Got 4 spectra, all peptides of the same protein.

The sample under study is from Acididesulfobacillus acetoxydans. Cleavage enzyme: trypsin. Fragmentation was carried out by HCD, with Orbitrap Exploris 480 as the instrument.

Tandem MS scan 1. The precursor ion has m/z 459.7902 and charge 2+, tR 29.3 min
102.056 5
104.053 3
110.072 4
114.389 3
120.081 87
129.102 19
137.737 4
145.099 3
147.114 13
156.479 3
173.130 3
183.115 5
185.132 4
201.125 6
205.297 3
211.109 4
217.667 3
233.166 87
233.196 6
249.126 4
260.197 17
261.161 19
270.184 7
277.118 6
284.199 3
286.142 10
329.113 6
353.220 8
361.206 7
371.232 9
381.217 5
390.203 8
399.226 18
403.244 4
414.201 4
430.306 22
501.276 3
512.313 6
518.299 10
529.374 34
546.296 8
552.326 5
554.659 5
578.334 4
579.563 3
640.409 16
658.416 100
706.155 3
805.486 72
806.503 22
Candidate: LFEVGLIK [99%]
Annotated peaks: y1 147.114, y2 260.197, y4 430.306, y5 529.374, y6 658.416, y7 805.486, y7++ 403.244, b2 261.161, b3 390.203, b5 546.296, y1-H2O 129.102, y6-H2O 640.409, a2 233.166, a5 518.299, internal-FE-CO 249.126, internal-VGL 270.184, internal-FE 277.118, internal-GLI 284.199, internal-EVG 286.142, internal-EVGL 399.226, Imm-E 102.056, Imm-F 120.081

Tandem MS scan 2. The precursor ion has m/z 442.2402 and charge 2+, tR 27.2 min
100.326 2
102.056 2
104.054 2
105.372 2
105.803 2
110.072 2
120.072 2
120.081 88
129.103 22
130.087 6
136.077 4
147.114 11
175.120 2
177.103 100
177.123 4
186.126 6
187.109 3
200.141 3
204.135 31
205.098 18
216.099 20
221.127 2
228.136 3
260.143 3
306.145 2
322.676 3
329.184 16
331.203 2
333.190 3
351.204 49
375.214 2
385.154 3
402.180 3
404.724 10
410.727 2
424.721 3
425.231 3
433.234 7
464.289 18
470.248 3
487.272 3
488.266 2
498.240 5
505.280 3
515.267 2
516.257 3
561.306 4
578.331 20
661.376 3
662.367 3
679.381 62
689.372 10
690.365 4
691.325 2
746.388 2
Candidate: GFTNIFGK [99%]
Annotated peaks: y1 147.114, y2 204.135, y3 351.204, y4 464.289, y5 578.331, y6 679.381, b2 205.098, b3 306.145, y1-H2O 129.103, y1-NH3 130.087, y2-H2O 186.126, y2-NH3 187.109, y5-NH3 561.306, y6-H2O 661.376, y7-H2O++ 404.724, b4-H2O 402.180, b5-H2O 515.267, a2 177.103, parent-H2O++ 433.234, internal-NI-CO 200.141, internal-TN 216.099, internal-NI 228.136, internal-TNI 329.184, Imm-F 120.081

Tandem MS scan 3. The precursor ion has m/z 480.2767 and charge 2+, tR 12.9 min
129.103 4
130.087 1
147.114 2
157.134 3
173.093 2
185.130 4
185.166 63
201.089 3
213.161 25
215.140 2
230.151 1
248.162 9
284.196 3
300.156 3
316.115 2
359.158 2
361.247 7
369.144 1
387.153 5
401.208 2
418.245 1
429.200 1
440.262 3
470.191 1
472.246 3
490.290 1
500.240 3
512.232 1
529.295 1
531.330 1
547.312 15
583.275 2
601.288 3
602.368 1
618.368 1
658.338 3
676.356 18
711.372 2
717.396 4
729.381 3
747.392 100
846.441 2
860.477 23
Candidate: VLAEGELTK [99%]
Annotated peaks: y1 147.114, y2 248.162, y3 361.247, y4 490.290, y5 547.312, y6 676.356, y7 747.392, y8 860.477, b2 213.161, b3 284.196, y1-H2O 129.103, y1-NH3 130.087, y2-H2O 230.151, y6-H2O 658.338, y7-H2O 729.381, a2 185.166, internal-LA-CO 157.134, internal-AE-CO 173.093, internal-LA 185.130, internal-AE 201.089, internal-LT 215.140, internal-GEL 300.156, internal-EGE 316.115, internal-AEGE 387.153, internal-GELT 401.208
Further peaks fit a co-eluting peptide: IEDALAATR (2+, m/z 480.26): y4 418.245, b4 429.200, y5 531.330, y6 602.368, y7 717.396, y8 846.441

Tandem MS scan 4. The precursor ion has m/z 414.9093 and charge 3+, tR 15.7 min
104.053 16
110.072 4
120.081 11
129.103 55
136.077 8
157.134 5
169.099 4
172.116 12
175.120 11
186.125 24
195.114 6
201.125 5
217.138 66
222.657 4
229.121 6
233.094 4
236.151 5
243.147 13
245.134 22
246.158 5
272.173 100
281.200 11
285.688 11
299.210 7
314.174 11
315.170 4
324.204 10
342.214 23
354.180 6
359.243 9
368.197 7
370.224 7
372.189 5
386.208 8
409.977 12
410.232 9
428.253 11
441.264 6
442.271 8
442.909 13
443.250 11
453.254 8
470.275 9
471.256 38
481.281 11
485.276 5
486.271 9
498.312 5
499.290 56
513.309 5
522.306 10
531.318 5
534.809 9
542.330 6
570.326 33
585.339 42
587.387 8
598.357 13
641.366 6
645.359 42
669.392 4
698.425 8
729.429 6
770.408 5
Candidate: GKIEAVGGKVEVG [99%]
Annotated peaks: y5 531.318, y7 645.359, b2 186.125, b3 299.210, b4 428.253, b5 499.290, b6 598.357, b11++ 534.809, y5-H2O 513.309, y6-H2O 570.326, b2-NH3 169.099, b3-H2O 281.200, b5-H2O 481.281, internal-GGK 243.147, internal-IEA 314.174, internal-VGGK 342.214, internal-KIEA 442.271

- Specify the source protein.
  Large ribosomal subunit protein uL15 (rplO, A0A8S0X3J8).

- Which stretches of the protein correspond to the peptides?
  GFTNIFGK (65-72), LFEVGLIK (97-104), VLAEGELTK (112-120), GKIEAVGGKVEVG (135-147).

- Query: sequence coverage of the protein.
  Coverage: 38 of 147 residues, 26%.